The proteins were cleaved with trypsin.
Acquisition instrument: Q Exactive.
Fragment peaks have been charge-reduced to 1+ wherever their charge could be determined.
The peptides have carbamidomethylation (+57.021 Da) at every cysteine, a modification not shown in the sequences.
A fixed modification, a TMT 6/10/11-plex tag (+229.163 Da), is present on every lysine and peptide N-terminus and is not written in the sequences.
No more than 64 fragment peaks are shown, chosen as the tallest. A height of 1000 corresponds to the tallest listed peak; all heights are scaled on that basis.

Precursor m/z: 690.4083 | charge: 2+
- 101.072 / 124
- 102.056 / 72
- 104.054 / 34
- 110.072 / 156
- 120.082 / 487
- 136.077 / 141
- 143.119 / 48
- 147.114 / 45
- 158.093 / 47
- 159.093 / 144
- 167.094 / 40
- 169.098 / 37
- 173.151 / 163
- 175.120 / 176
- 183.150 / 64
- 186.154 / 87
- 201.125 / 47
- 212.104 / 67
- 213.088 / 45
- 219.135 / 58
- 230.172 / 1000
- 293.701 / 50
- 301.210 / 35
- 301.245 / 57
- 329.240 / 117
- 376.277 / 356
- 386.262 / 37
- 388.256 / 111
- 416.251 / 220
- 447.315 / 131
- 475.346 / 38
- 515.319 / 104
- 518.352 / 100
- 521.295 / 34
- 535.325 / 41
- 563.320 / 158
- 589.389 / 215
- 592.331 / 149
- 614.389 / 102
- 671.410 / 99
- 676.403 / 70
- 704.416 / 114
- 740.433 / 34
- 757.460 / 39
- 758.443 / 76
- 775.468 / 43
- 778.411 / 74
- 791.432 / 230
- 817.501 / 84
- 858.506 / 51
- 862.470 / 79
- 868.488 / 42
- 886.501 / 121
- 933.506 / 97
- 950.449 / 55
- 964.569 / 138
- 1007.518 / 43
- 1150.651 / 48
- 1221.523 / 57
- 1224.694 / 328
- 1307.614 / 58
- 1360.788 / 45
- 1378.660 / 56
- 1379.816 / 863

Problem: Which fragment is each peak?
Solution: 376.277 -> y1 +K, 447.315 -> y2 +A, 518.352 -> y3 +A, 589.389 -> y4 +A, 704.416 -> y5 +D, 817.501 -> y6 +I, 964.569 -> y7 +F, 416.251 -> b1 +W, 563.320 -> b2 +F, 676.403 -> b3 +I, 791.432 -> b4 +D, 862.470 -> b5 +A, 933.506 -> b6 +A, 388.256 -> a1, 535.325 -> a2, 1379.816 -> precursor, 120.082 -> immonium F, 159.093 -> immonium W, 230.172 -> tag ion

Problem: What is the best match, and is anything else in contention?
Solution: WFIDAAAK, probability 99%

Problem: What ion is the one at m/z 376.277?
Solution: The ion at m/z 376.277 is y1, corresponding to the last residue (K), charge 1+.

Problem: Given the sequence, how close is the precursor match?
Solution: theoretical_mz=690.4080; error=+0.4 ppm.